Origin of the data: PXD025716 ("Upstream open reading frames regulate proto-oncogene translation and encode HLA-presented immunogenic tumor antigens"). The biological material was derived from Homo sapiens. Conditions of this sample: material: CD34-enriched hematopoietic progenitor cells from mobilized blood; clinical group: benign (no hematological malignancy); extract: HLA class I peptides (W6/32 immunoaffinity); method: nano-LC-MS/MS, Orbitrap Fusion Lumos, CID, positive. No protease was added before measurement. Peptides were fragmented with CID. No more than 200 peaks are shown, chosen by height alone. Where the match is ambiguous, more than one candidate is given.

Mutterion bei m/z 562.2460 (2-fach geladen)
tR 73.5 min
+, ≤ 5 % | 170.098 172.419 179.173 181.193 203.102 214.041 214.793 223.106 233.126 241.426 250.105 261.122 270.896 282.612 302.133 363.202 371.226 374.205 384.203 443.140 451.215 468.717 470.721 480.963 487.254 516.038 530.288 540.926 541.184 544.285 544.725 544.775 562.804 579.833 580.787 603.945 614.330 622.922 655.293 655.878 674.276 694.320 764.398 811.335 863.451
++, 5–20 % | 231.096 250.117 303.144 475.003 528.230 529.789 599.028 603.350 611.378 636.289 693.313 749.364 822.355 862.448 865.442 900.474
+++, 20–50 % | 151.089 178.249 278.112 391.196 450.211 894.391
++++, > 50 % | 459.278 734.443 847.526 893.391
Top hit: TEAEGWHFF, probability 99%
PTMs: none | Matched intensity: 25% | Cleavages seen: 6 of 8 | Precursor neutral mass: 1122.477 Da
Fragment annotation: 893.391 y(7); 450.211 y(3); 894.391 y(7) 13C; 231.096 b(2); 693.313 y(5); 528.230 internal GWHF; 822.355 y(6); 636.289 y(4); 203.102 a(2); 694.320 y(5) 13C; 674.276 b(6); 302.133 b(3); 451.215 y(3) 13C; 811.335 b(7)
Probable second peptide in the scan: NYIPYLTKL (2+, m/z 562.82): 278.112 b(2); 391.196 b(3); 734.443 y(6); 764.398 b(6); 847.526 y(7); 865.442 b(7)